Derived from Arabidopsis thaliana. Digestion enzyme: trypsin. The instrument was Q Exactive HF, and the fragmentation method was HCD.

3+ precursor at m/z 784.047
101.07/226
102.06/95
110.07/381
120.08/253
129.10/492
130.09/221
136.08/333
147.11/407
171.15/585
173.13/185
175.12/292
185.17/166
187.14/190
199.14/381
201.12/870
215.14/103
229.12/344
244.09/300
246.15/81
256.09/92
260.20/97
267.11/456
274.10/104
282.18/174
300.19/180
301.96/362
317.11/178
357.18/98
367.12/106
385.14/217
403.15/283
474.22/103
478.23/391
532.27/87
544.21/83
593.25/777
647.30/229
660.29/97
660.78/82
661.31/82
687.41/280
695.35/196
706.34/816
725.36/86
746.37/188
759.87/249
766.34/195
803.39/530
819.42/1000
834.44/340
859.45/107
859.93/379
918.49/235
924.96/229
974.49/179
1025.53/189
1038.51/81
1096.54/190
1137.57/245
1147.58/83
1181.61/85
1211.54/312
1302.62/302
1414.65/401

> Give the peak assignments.
175.12 y(1); 478.23 y(4); 593.25 y(5); 706.34 y(6); 819.42 y(7); 918.49 y(8); 924.96 y(16) 2+; 974.49 y(17) 2+; 274.10 b(3); 403.15 b(4); 660.29 b(12) 2+; 256.09 b(3)-H2O; 385.14 b(4)-H2O; 1414.65 b(13)-H2O; 357.18 int QDL; 474.22 int EESK; 101.07 imm Q; 102.06 imm E

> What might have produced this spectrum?
* N[Deamidated]GTEVEESKTQDLVLLDSSER	confident

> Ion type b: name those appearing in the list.
b3, b4 and b12.

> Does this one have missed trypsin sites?
Yes, 1; the enzyme did not cut after K9.

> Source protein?
E3 UFM1-protein ligase 1 homolog (At3g46220, Q9LX73), residues 608 to 628 (shared; other genes: 2).

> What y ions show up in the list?
y1, y4, y5, y6, y7, y8, y16 and y17.